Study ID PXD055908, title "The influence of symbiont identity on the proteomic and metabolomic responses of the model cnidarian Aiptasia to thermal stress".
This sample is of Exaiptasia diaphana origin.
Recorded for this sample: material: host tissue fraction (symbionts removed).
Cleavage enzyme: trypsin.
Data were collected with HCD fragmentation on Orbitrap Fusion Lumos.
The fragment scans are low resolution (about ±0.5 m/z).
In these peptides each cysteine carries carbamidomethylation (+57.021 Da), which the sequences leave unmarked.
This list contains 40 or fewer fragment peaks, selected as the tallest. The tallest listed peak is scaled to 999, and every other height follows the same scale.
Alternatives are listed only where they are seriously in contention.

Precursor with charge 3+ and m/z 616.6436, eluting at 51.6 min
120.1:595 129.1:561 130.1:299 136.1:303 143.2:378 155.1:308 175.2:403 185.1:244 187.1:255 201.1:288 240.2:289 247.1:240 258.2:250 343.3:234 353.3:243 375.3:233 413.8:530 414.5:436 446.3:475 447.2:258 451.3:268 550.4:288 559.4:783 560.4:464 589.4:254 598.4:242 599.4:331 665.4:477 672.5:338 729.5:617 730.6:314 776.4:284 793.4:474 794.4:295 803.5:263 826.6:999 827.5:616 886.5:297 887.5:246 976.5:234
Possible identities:
1. LSSM(ox)GDQTDAPGIIASLR [0.90]
Modifications: oxidation on M4 | Chemical formula: C76H130N22O29S | Mass error: -0.3 ppm | From protein: Uncharacterized protein (A0A913WWE5) | Measured neutral mass: 1846.909 Da | Residues the ladder does not order: L1-S2, S3-A10, S16-L17
Explained peaks: 175.2 -> y1+, 201.1 -> b2+, 375.3 -> y3+, 413.8 -> y8++, 446.3 -> y4+, 559.4 -> y5+, 672.5 -> y6+, 729.5 -> y7+, 730.6 -> y7+ isotope, 826.6 -> y8+, 827.5 -> y8+ isotope